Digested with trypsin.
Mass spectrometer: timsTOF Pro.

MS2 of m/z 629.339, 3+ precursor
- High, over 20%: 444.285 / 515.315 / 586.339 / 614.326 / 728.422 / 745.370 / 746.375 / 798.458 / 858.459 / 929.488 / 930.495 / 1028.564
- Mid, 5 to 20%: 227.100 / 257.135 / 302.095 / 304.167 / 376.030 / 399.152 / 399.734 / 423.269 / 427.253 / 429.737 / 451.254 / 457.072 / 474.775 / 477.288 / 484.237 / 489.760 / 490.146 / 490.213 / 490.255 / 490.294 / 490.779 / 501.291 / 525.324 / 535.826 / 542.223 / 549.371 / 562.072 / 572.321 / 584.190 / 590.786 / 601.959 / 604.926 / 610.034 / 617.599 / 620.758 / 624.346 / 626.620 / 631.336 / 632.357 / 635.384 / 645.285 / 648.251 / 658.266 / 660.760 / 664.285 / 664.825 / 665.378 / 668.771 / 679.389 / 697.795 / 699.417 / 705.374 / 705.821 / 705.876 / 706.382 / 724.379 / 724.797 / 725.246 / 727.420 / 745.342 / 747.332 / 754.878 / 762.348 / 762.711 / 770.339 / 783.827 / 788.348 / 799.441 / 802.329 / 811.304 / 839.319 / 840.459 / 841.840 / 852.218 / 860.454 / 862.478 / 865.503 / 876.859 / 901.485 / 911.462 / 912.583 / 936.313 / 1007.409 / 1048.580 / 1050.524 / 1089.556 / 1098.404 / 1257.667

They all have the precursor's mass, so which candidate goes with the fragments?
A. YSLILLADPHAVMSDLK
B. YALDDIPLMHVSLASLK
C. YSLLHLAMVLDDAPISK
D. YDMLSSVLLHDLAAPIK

YSLLHLAMVLDDAPISK, option C. Per candidate, the matched b and y ions number 1 for A, 0 for B, 12 for C and 1 for D.

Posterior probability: 0.99
Interpreted peaks: 399.152 is int DDAP, 399.734 is b7 2+, 427.253 is y4-NH3, 429.737 is y8 2+, 444.285 is y4, 515.315 is y5, 586.339 is a5, 614.326 is b5, 699.417 is a6, 705.374 is y13 2+, 705.876 is y13 2+ isotope, 706.382 is y13 2+ 2nd isotope, 727.420 is b6, 745.370 is y7, 798.458 is b7, 840.459 is y8-H2O, 858.459 is y8, 929.488 is b8, 1028.564 is b9